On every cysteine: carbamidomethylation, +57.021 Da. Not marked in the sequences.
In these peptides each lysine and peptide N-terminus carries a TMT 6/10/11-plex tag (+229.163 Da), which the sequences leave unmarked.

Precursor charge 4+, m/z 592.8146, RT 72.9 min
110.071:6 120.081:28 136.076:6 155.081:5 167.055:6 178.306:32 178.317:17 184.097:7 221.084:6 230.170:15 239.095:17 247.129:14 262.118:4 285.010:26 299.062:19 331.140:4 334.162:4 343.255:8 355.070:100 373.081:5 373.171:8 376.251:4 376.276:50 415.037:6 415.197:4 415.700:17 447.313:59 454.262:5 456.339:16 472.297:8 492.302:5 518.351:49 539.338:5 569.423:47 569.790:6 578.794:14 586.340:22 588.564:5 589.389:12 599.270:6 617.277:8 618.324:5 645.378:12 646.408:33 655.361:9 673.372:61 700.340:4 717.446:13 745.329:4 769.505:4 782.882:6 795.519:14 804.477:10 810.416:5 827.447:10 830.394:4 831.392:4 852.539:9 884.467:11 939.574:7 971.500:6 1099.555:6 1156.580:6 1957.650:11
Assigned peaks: 376.276 = y1 +K | 447.313 = y2 +A | 518.351 = y3 +A | 589.389 = y4 +A | 646.408 = y5 +G | 717.446 = y6 +A | 804.477 = y7 +S | 343.255 = b1 +L | 472.297 = b2 +E | 586.340 = b3 +N | 673.372 = b4 +S | 827.447 = b6 +PG | 884.467 = b7 +G | 971.500 = b8 +S | 1099.555 = b9 +Q | 1156.580 = b10 +G | 655.361 = b4-18 | 810.416 = b6-17 | 645.378 = a4 | 155.081 = internal PG | 262.118 = internal FN | 120.081 = imm F | 230.170 = tag ion
Best hit: LENSPGGSQGFNFSAGAAAK, 99%
Calculated monoisotopic mass: 2367.2225 Da | Error: +2.9 ppm | Bonds covered: 16 of 19 | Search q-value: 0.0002 | Precursor neutral mass: 2367.229 Da | Order not shown by the fragments: P5-G6, F11-F13

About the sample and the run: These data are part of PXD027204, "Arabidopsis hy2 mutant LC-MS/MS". Origin (species): Arabidopsis thaliana. Experimental condition: strain: Col-4; material: seedlings; genotype: wild type; medium: half-strength Murashige and Skoog, 1% sucrose, agar; fraction: 5. Proteins were proteolysed with trypsin. Acquired on Orbitrap Fusion Lumos with HCD.